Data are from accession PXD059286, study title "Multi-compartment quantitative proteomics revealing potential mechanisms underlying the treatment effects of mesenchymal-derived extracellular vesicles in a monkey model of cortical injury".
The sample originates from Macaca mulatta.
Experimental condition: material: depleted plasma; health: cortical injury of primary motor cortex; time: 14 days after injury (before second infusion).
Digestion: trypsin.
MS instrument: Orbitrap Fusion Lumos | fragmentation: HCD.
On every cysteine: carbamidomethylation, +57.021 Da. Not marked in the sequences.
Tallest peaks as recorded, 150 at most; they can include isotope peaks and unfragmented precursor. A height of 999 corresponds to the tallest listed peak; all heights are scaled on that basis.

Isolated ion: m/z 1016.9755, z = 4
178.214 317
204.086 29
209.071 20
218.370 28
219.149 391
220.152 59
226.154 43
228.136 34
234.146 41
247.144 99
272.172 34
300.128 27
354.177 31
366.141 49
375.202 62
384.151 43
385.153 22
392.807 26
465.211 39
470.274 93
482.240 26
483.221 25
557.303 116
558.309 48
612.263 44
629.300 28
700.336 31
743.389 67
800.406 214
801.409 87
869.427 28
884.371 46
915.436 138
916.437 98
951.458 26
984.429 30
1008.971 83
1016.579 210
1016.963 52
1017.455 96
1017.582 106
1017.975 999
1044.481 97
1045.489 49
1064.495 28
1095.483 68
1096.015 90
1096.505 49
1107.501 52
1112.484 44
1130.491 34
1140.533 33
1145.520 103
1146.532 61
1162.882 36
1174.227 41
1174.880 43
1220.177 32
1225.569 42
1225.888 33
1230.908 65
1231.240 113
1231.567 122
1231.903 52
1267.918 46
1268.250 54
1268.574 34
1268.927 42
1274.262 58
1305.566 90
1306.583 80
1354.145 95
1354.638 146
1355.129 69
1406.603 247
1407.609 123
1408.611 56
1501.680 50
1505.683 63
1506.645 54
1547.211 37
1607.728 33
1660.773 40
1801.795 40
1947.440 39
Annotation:
272.172  y2
470.274  y4
557.303  y5
743.389  y6
800.406  y7
915.436  y8
1044.481  y9
1145.520  y10
1305.566  y11
1406.603  y12
1505.683  y13
1354.145  y24 2+
1230.908  y33 3+
247.144  b2
375.202  b3
629.300  b6-H2O
219.149  a2
226.154  int PK
228.136  int VQ
220.152  a2 isotope
558.309  y5 isotope
801.409  y7 isotope
916.437  y8 isotope
1045.489  y9 isotope
1146.532  y10 isotope
1231.240  y33 3+ isotope
1231.567  y33 3+ 2nd isotope
1231.903  y33 3+ 3rd isotope
1354.638  y24 2+ isotope
1355.129  y24 2+ 2nd isotope
1407.609  y12 isotope
1408.611  y12 2nd isotope
Putative IDs:
1. FVQGNTVEVSCHPGYSLPKEQTTVTCTEN[+0.9840]GWSPTPR	0.90
Formula: C175H266N48O60S2
Theoretical neutral mass: 4063.8680 Da
Share of listed intensity explained: 46%
Backbone bonds with an ion: 14 of 35
Neutral mass: 4063.873 Da